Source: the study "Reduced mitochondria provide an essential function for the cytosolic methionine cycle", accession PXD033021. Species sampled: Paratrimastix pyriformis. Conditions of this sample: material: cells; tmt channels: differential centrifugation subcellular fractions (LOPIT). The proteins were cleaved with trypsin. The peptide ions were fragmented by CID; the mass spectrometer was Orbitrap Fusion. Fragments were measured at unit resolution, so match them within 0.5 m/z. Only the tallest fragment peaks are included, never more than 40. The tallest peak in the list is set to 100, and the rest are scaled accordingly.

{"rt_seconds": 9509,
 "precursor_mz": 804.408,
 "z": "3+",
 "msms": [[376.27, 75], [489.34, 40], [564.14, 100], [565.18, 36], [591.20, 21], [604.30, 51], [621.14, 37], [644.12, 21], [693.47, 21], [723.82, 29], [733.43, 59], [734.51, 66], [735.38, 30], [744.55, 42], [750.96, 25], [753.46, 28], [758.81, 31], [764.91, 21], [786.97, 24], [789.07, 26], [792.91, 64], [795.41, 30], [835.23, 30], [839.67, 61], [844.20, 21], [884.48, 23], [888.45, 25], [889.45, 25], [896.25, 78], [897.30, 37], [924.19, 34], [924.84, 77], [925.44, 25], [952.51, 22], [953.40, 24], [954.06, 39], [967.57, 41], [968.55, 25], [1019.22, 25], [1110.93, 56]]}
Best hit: (ac)-M(ox)M(ox)NLGITADPAALAAYEDLK(tmt) (firm, 99%)
Mods: acetylation on the N-terminus, oxidation on M1, oxidation on M2 and a TMT 6/10/11-plex tag on K20
Calculated monoisotopic mass: 2410.1963 Da
Share of listed intensity explained: 55%
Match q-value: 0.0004
Protein: Cofilin (PAPYR_2165, A0ABQ8UTA7)
Precursor neutral mass: 2410.202 Da
Annotated peaks:
y1: 376.27
y2: 489.34
y3: 604.30
y4: 733.43
y6: 967.57
y12^2: 753.46
y13^2: 789.07
y16^2: 924.84
b4: 564.14
b5: 621.14
b7: 835.23
b15^2: 758.81
b8-H2O: 888.45
b8-NH3: 889.45
y14^2 or b16^2: 839.67
y15^2 or y5: 896.25
b4 isotope: 565.18
y6 isotope: 968.55